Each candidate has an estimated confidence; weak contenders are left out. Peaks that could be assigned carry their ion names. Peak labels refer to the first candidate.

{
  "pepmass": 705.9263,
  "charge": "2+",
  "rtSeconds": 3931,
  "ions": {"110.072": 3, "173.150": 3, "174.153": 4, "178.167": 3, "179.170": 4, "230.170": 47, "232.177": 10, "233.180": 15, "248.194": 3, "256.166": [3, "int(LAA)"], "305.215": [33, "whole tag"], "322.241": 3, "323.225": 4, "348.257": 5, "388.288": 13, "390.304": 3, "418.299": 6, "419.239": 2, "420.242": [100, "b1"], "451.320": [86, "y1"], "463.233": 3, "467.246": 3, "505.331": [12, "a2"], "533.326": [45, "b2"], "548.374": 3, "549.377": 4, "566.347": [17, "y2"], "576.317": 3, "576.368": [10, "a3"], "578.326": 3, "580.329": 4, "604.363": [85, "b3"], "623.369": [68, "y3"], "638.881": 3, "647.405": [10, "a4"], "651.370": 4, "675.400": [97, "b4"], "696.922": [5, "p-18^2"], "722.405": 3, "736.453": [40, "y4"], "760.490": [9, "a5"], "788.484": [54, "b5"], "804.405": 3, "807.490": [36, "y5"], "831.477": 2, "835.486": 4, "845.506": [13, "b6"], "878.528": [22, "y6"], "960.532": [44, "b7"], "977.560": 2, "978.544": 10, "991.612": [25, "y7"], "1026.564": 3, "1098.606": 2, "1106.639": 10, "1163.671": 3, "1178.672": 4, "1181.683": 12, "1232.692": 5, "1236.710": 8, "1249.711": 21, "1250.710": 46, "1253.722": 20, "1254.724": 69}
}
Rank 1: [TMTpro]-DLAALGDK[TMTpro]
How sure: very high
Molecular formula: C50[13C]14H109N11[15N]4O19
Mass error: +0.4 ppm
Matched intensity: 68%
Bonds covered: 7 of 7
Taxon: Homo sapiens
Stretches of unproven order: none

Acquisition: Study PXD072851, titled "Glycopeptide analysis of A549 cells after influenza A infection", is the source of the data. Proteins were subjected to digestion with trypsin. Fragmentation was carried out by HCD.